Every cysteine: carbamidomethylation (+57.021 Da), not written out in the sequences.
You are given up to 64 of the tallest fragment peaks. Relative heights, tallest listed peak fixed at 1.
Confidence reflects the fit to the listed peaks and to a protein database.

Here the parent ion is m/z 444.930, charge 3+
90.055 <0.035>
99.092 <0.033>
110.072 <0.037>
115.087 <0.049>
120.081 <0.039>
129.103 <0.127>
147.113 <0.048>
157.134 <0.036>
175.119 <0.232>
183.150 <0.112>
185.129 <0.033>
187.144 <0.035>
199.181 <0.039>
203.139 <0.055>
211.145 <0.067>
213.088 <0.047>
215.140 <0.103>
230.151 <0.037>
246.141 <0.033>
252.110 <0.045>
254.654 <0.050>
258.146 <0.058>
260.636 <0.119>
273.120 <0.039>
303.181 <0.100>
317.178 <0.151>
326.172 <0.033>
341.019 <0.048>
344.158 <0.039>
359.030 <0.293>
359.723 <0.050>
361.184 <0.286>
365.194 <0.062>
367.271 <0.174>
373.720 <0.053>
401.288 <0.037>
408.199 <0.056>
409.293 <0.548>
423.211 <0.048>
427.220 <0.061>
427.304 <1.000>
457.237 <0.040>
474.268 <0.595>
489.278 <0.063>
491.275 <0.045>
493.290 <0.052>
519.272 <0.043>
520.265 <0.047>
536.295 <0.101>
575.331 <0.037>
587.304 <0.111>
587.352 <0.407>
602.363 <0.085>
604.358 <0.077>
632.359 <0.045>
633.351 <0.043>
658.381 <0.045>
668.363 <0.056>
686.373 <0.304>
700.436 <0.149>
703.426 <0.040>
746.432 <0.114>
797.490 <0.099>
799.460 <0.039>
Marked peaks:
ion	m/z
H immonium	110.072
y1	175.119
y2-NH3	273.120
b5²⁺	317.178
internal-N(deam)IP	326.172
y3-NH3	344.158
y3	361.184
b6-NH3²⁺	365.194
b6²⁺	373.720
b3	423.211
y4-NH3	457.237
y4	474.268
b4-NH3	519.272
b4	536.295
y5	587.352
b5	633.351
y6	700.436
b6	746.432
y7	797.490
Rank 1: (ac)-KHN(deam)IPLILADR
P(correct): 0.90
Close rivals: none in contention
Modified residues: acetylation on the N-terminus and deamidation on N3 | Molecular formula: C60H101N17O17 | Monoisotopic mass: 1331.7561 Da | Bonds covered: 7 of 10 | Measured neutral mass: 1331.768 Da | Order not shown by the fragments: K1-N3, A9-D10

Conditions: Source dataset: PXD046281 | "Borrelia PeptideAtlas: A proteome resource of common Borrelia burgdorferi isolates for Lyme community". The material is from Borreliella burgdorferi. Conditions of this sample: run type: fraction series; strain: B31-5A4; extract: total proteome, high pH reversed-phase fractionation; fraction: fraction 10.